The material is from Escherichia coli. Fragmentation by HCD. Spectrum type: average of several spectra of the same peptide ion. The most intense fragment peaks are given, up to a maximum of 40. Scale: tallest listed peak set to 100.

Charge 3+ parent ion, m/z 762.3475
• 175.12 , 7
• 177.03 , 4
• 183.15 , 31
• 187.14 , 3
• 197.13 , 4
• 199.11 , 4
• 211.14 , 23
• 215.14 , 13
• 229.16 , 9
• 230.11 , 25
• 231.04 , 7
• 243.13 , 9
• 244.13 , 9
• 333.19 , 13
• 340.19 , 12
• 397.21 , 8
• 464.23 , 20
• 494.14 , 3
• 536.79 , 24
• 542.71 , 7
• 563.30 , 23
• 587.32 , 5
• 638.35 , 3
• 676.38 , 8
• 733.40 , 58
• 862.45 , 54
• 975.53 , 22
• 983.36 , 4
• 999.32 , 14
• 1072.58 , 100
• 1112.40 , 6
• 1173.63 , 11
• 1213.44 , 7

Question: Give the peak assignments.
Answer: 175.12 [y1] | 333.19 [y3] | 464.23 [y4] | 563.30 [y5] | 676.38 [y6] | 733.40 [y7] | 862.45 [y8] | 975.53 [y9] | 1072.58 [y10] | 536.79 [y10^2] | 1173.63 [y11] | 587.32 [y11^2] | 999.32 [b7] | 1112.40 [b8] | 1213.44 [b9] | 183.15 [int. PL-CO] | 187.14 [int. LT-CO] | 197.13 [int. LT-H2O] | 199.11 [int. TP] | 211.14 [int. PL] | 215.14 [int. LT] | 243.13 [int. LE] | 340.19 [int. PLE] | 397.21 [int. PLEG]

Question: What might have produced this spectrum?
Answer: C(gsh)VDTSMGLTPLEGLVMGTR
Confidence: 0.99

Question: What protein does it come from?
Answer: Acetate kinase (ackA, P0A6A3), residues 225 to 243.

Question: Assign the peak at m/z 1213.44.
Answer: m/z: 1213.44 | Ion: b9 | Description: the first 9 residues (CVDTSMGLT), charge 1+

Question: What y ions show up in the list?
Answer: y1, y3, y4, y5, y6, y7, y8, y9, y10 and y11.